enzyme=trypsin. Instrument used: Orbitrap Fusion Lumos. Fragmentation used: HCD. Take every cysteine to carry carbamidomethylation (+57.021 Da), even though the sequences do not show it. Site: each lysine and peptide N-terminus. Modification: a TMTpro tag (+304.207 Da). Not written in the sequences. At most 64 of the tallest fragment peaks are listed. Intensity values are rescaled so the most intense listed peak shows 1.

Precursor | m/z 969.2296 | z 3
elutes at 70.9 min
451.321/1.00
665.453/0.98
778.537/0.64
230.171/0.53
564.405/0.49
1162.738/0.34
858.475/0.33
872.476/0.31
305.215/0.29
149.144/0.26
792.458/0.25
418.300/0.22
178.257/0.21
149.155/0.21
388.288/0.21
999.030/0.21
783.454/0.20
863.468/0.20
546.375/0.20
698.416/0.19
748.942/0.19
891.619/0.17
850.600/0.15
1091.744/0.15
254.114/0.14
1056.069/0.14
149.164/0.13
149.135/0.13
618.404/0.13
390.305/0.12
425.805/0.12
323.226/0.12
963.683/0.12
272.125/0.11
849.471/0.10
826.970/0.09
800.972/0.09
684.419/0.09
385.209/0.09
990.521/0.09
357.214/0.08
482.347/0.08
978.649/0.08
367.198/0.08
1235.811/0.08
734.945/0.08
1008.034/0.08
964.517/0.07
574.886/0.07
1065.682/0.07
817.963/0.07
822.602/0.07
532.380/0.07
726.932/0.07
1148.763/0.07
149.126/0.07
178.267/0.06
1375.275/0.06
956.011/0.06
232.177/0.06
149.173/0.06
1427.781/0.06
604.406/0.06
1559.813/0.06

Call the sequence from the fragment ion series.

Neutral mass 2904.667 Da (precursor m/z 969.2296, 3+).

Beginning at water plus a proton (19.018), read the y ions from the C-terminus:
y1 451.321: +432.303 = K(+304.21)
y2 564.405: +113.084 = L/I
y3 665.453: +101.048 = T
y4 778.537: +113.084 = L/I
y5 891.619: +113.082 = L/I
y6 978.649: +87.030 = S
y7 1065.682: +87.033 = S
y8 1162.738: +97.056 = P
MH+ exceeds the last y ion by 1742.94, corresponding to an unassigned stretch

b ions: N-terminus first, starting mass one proton (1.007):
b1 418.300: +417.293 = L/I with the terminal +304.21
b2 850.600: +432.300 = K(+304.21)
b3 963.683: +113.083 = L/I
b4 1091.744: +128.061 = Q
b5 1148.763: +57.019 = G

Across the two ladders, b 1148.763 to the complement of y 1162.738: 595.18 = an unassigned stretch

Partial sequence: LKLQG(595.18 Da)PSSLLTLK. Any L could be I.

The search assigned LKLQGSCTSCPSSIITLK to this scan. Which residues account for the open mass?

Gap 595.18 -> SC[+57.0215]TSC[+57.0215] (595.173)
The whole peptide comes to 2904.660 Da, against 2904.667 measured.

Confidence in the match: 99%
Peak identities: 254.114 [PSS-H2O internal]; 272.125 [PSS internal]; 305.215 [whole tag]; 385.209 [PSSI internal]; 390.305 [a1]; 418.300 [b1]; 425.805 [b2^2+]; 451.321 [y1]; 482.347 [b3^2+]; 546.375 [b4^2+]; 564.405 [y2]; 574.886 [b5^2+]; 618.404 [b6^2+]; 665.453 [y3]; 698.416 [b7^2+]; 748.942 [b8^2+]; 778.537 [y4]; 783.454 [b9-H2O^2+]; 792.458 [b9^2+]; 822.602 [a2]; 850.600 [b2]; 863.468 [b10-H2O^2+]; 872.476 [b10^2+]; 891.619 [y5]; 956.011 [b12-NH3^2+]; 963.683 [b3]; 964.517 [b12^2+]; 978.649 [y6]; 999.030 [b13-H2O^2+]; 1008.034 [b13^2+]; 1056.069 [b14-NH3^2+]; 1065.682 [y7]; 1091.744 [b4]; 1148.763 [b5]; 1162.738 [y8]